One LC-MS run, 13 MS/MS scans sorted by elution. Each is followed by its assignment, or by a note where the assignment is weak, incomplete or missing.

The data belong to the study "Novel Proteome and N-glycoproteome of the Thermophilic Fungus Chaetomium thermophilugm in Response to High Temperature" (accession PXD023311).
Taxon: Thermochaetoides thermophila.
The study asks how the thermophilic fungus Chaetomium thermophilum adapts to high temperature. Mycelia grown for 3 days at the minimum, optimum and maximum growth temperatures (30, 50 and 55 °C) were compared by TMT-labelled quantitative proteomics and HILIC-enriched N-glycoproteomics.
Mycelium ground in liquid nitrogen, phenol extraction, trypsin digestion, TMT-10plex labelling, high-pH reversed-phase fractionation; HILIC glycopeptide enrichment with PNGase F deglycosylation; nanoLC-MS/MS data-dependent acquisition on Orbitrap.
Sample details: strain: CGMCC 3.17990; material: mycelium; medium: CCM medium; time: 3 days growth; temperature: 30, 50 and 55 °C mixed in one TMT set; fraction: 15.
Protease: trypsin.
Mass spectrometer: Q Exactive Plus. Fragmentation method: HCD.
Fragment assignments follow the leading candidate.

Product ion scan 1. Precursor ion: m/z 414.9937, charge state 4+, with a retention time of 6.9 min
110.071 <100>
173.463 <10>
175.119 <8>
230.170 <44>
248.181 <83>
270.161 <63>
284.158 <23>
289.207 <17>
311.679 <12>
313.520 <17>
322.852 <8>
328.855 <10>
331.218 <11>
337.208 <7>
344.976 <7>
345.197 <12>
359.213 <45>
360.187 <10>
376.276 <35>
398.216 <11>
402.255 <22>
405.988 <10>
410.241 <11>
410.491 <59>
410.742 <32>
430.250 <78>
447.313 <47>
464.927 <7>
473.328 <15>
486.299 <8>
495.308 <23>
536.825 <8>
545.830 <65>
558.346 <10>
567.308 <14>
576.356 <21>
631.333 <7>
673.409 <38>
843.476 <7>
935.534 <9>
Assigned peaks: none
Candidate sequences: unassigned

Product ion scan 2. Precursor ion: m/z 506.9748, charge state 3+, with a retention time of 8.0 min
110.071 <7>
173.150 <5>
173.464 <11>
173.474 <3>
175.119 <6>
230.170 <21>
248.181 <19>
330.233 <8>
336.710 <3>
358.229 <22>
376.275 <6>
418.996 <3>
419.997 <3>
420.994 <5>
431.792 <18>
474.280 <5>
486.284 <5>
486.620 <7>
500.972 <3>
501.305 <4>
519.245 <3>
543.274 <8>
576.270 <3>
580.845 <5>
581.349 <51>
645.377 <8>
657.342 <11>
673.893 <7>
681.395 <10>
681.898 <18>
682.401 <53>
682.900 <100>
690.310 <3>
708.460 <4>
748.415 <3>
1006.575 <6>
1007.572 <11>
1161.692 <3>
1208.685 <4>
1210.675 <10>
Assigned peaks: 376.275 = y1, 431.792 = y3^2, 1161.692 = y6, 581.349 = y6^2, 358.229 = b1, 657.342 = b4, 330.233 = a1, 500.972 = p-18^3, 230.170 = intact tag, 501.305 = p-18^3 iso1
Candidate sequences:
- (+229.16)-QPSDK(+229.16)EK(+229.16) | 0.25

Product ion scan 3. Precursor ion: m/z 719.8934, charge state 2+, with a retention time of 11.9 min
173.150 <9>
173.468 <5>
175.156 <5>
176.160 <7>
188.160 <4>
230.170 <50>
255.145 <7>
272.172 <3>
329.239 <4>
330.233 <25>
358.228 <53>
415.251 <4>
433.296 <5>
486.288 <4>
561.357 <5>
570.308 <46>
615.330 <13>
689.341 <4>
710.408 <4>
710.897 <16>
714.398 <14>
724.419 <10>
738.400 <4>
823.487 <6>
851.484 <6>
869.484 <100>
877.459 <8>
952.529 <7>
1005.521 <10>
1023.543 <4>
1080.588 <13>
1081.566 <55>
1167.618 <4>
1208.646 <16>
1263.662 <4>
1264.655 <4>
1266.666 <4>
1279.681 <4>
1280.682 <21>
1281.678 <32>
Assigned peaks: none
Candidate sequences: no confident match

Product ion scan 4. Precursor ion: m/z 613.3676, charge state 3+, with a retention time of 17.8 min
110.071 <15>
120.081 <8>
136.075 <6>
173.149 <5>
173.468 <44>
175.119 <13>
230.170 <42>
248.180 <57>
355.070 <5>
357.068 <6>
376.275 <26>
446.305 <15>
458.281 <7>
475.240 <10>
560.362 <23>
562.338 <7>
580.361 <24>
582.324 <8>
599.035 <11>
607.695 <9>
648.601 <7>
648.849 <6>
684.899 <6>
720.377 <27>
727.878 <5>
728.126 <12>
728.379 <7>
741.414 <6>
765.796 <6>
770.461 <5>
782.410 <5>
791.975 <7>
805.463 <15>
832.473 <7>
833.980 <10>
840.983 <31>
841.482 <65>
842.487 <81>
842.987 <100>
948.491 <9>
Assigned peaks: none
Candidate sequences: no confident match

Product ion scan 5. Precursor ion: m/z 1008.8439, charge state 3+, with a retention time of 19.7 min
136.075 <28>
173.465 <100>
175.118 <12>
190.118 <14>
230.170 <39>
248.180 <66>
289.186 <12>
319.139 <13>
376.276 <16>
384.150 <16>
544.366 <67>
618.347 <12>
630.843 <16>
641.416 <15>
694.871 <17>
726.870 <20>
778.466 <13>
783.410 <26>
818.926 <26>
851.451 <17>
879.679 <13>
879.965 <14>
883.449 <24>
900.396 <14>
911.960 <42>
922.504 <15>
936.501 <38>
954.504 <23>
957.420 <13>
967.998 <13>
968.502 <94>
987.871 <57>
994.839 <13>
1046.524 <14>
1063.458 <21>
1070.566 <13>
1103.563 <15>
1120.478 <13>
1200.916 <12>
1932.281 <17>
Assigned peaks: none
Candidate sequences: not identified

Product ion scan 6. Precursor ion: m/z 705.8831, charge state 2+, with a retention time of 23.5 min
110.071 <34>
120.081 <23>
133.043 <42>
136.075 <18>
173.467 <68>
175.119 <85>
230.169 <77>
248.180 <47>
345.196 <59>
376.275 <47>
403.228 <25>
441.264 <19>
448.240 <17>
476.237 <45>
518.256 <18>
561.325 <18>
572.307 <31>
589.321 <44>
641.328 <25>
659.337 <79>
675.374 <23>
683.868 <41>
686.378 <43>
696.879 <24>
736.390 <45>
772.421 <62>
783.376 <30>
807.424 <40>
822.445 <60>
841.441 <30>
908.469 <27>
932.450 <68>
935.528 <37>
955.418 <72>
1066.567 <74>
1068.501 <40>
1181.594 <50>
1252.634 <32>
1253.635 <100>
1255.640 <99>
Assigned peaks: none
Candidate sequences: unassigned

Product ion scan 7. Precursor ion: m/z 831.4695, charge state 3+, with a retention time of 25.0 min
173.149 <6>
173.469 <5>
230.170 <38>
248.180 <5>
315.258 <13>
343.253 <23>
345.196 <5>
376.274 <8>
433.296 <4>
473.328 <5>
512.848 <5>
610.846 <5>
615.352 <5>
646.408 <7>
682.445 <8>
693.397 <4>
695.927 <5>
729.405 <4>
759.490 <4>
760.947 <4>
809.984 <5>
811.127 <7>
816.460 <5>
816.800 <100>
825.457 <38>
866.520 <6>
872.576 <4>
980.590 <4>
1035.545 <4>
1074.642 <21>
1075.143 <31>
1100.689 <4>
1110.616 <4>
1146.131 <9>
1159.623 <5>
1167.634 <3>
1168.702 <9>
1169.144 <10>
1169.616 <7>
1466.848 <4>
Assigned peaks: none
Candidate sequences: unknown

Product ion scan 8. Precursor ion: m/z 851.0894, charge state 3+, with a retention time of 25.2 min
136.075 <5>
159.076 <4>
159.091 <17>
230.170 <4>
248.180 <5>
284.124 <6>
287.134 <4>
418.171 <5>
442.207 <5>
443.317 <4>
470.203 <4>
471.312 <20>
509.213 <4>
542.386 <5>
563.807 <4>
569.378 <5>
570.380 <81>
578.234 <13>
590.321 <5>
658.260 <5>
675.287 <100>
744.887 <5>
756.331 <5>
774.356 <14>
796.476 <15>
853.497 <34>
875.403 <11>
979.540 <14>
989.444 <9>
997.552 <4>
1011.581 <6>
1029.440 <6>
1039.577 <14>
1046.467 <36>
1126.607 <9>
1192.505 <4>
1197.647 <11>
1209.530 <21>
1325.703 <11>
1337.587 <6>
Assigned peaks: none
Candidate sequences: unknown

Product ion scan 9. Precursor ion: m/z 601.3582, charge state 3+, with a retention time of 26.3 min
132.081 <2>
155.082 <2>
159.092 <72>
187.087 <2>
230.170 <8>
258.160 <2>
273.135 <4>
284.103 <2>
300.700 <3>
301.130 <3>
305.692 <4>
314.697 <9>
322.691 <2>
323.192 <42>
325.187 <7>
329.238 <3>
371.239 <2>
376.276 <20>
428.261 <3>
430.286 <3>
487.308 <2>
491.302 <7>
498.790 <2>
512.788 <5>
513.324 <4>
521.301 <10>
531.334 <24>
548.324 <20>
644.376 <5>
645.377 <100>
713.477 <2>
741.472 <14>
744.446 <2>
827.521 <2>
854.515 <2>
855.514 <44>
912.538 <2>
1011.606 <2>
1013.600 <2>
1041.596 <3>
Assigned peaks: none
Candidate sequences: no peptide assigned

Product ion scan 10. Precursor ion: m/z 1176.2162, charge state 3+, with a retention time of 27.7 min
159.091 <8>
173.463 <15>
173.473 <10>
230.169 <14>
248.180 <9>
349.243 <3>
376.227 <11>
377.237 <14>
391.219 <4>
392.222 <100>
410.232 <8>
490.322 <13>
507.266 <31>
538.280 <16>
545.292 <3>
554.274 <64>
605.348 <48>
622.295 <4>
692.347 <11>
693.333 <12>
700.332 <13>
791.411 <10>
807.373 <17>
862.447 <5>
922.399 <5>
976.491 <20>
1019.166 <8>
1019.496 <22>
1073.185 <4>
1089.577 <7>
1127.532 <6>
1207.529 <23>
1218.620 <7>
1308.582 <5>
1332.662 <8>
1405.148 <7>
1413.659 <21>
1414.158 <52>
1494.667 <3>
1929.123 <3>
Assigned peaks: none
Candidate sequences: none found

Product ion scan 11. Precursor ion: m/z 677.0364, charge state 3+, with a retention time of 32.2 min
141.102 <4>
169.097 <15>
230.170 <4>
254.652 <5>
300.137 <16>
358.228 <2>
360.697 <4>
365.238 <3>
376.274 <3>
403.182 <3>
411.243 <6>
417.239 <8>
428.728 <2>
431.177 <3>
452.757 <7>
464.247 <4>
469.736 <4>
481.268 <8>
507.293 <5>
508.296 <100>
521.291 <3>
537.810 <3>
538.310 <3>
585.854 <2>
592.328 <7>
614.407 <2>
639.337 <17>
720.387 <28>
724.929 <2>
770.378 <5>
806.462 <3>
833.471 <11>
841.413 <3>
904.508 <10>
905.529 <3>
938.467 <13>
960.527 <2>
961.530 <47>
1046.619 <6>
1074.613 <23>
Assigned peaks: none
Candidate sequences: not identified

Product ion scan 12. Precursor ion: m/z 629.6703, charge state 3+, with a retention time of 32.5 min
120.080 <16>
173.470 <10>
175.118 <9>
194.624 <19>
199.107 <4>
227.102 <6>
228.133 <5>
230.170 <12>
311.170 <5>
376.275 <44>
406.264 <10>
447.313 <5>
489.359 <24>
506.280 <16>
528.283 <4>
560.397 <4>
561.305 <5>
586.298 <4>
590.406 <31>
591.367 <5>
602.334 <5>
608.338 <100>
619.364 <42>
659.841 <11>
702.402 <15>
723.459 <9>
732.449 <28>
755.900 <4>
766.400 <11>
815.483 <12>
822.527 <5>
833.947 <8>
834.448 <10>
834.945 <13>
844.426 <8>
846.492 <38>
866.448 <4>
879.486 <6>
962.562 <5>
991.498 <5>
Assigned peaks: 175.118 = y1, 194.624 = y3^2, 561.305 = y10^2, 755.900 = y13^2, 766.400 = b4, 879.486 = b5, 844.426 = y8-17, 991.498 = y9-17, 702.402 = b4-64, 815.483 = b5-64, 608.338 = p-64^3, 120.080 = immonium F, 230.170 = intact tag
Candidate sequences:
- (+229.16)-M(+15.99)FIELFGSLTDGRR | 0.80

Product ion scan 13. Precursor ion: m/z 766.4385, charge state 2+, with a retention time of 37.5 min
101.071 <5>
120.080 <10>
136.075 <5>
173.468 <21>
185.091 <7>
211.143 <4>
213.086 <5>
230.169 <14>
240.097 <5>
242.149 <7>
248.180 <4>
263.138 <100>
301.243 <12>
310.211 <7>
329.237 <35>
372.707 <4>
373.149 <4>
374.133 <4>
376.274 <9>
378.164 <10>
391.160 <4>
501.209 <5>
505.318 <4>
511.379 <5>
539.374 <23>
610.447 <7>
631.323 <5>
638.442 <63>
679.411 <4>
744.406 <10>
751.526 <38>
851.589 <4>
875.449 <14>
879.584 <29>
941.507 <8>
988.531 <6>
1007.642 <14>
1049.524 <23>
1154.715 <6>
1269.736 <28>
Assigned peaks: none
Candidate sequences: unassigned